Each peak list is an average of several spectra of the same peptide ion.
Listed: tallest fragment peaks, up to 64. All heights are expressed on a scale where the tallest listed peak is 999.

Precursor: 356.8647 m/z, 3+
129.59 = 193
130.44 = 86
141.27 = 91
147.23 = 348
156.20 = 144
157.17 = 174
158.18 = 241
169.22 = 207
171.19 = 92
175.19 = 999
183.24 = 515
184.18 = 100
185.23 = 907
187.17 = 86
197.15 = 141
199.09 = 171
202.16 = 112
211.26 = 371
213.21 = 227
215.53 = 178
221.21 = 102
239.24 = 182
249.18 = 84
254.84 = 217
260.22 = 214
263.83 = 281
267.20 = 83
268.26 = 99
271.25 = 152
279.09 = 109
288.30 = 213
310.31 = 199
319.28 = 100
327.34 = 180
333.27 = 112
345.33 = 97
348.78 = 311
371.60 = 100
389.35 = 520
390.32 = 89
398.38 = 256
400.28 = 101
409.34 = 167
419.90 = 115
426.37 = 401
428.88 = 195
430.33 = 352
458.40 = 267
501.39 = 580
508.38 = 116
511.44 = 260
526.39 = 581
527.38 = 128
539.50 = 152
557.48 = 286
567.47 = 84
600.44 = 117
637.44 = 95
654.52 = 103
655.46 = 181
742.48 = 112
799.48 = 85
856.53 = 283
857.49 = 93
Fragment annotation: 175.19 -> y1 +R | 288.30 -> y2 +L | 389.35 -> y3 +T | 526.39 -> y4 +H | 655.46 -> y5 +E | 742.48 -> y6 +S | 799.48 -> y7 +G | 400.28 -> y7 2+ | 856.53 -> y8 +G | 428.88 -> y8 2+ | 213.21 -> b2 +IV | 327.34 -> b4 +GG | 157.17 -> y1-H2O | 158.18 -> y1-NH3 | 271.25 -> y2-NH3 | 508.38 -> y4-H2O | 185.23 -> a2 | 390.32 -> y3 isotope | 527.38 -> y4 isotope | 857.49 -> y8 isotope
Top hit: IVGGSEHTLR
Certainty: very high
Alternative assignments: nothing close
Modified residues: none
Elemental formula: C45H77N15O15
Calculated monoisotopic mass: 1067.5724 Da
Share of listed intensity explained: 40%

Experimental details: Origin (species): Zea mays. Fragmentation method: HCD. Fragments were measured at unit resolution, so match them within 0.5 m/z.